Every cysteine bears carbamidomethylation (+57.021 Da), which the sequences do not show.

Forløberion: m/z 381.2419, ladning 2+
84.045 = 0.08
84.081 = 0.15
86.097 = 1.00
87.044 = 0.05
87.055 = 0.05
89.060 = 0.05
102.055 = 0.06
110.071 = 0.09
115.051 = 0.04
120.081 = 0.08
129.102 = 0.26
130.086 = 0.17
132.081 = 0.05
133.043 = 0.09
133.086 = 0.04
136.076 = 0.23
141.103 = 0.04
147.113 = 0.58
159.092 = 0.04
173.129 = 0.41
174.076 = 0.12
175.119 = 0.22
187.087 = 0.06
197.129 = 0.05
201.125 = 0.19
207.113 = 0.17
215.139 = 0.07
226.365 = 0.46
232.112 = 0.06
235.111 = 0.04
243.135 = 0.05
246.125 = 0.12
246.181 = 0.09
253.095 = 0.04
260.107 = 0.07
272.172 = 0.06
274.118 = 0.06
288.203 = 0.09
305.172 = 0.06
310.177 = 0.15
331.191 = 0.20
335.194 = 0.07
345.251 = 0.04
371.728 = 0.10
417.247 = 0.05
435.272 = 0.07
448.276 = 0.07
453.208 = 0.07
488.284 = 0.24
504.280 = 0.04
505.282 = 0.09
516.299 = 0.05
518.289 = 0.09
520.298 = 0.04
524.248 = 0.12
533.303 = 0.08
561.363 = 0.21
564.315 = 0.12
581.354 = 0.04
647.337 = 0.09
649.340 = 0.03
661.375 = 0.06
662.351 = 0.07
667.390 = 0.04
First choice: TVLLSTK
Certainty: 0.40
Also possible: SLLLSTK, 0.15
Peaks accounted for (best match): 147.113 [y(1)+], 335.194 [y(3)+], 448.276 [y(4)+], 561.363 [y(5)+], 201.125 [b(2)+], 129.102 [y(1)-H2O+], 130.086 [y(1)-NH3+], 173.129 [a(2)+], 84.081 [immonium K-NH3], 86.097 [immonium L/I]

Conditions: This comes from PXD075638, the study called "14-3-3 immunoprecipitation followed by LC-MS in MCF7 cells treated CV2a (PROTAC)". The sample material stems from Homo sapiens. The study tests whether a molecular glue-based PROTAC (CV2a), linking a 14-3-3/ERα stabilizer to a VHL ligand, stabilizes the 14-3-3/ERα complex in cells. MCF7 cells were treated with vehicle (DMSO) or 10 µM CV2a for 6 or 24 h, and endogenous 14-3-3 was immunoprecipitated and its interactors were profiled by label-free LC-MS/MS. Sample details: strain: MCF7; material: cells; extract: pan-14-3-3 immunoprecipitation. The proteins had been digested by trypsin. Instrument used: Orbitrap Exploris 480. Fragmentation used: HCD.